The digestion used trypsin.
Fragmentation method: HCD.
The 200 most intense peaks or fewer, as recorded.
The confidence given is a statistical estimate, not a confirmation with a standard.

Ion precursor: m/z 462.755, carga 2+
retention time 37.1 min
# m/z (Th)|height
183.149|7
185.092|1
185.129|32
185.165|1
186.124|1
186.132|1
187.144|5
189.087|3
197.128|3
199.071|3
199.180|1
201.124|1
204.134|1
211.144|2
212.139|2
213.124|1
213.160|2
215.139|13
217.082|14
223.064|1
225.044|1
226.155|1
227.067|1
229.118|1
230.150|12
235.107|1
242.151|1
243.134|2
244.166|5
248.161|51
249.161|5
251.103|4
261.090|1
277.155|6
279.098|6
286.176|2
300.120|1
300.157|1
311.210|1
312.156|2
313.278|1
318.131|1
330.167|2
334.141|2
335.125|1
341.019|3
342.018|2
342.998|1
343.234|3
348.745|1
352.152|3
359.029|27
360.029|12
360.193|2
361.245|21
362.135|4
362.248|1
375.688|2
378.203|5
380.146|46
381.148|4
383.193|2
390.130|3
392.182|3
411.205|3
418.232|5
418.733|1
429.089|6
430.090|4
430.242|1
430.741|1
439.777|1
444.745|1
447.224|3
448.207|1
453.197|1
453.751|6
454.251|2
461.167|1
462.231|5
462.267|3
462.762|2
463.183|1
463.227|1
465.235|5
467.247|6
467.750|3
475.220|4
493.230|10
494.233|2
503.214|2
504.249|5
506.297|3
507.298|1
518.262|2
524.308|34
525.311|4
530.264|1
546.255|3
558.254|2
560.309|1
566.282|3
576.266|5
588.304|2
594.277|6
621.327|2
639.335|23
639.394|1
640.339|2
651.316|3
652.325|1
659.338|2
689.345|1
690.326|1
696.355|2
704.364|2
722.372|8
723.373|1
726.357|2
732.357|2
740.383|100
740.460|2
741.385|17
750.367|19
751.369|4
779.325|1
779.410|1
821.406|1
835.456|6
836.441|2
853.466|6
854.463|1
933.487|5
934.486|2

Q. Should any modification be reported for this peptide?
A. No, nothing to report.

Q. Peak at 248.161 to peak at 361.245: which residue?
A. The spacing comes out at 113.084. That corresponds to leucine or isoleucine (L/I), residue mass 113.084.

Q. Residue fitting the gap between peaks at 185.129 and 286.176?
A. The gap amounts to 101.047; the matching residue is threonine (T) at residue mass 101.048.

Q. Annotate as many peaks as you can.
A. 185.129 b2, 186.132 b2 M+1, 187.144 internal LT-CO, 189.087 internal TD-CO, 197.128 internal LT-H2O, 199.071 internal TD-H2O, 215.139 internal LT, 217.082 internal TD, 230.150 y2-H2O, 248.161 y2, 249.161 internal YL-CO, 251.103 internal DY-CO, 277.155 internal YL, 279.098 internal DY, 286.176 b3, 312.156 internal LTD-H2O, 330.167 internal LTD, 343.234 y3-H2O, 360.193 internal YLT-H2O, 361.245 y3, 362.135 internal TDY-H2O, 362.248 y3 M+1, 378.203 internal YLT, 380.146 internal TDY, 381.148 internal TDY M+1, 383.193 b4-H2O, 392.182 internal DYL, 418.232 y7-H2O^2, 418.733 y7-H2O^2 M+1, 453.751 precursor-H2O^2, 454.251 precursor-H2O^2 M+1, 493.230 internal LTDY, 494.233 internal LTDY M+1, 506.297 y4-H2O, 507.298 y4-H2O M+1, 524.308 y4, 525.311 y4 M+1, 546.255 b5-H2O, 621.327 y5-H2O, 639.335 y5, 640.339 y5 M+1, 659.338 b6-H2O, 722.372 y6-H2O, 723.373 y6-H2O M+1, 740.383 y6, 741.385 y6 M+1, 835.456 y7-H2O, 836.441 y7-NH3, 853.466 y7, 854.463 y7 M+1

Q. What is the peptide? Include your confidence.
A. ALTDYLTK
Chance of being right: 0.99

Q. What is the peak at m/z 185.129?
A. The m/z 185.129 peak is b2, meaning the first 2 residues (AL), charge 1+.

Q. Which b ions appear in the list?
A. b2 and b3.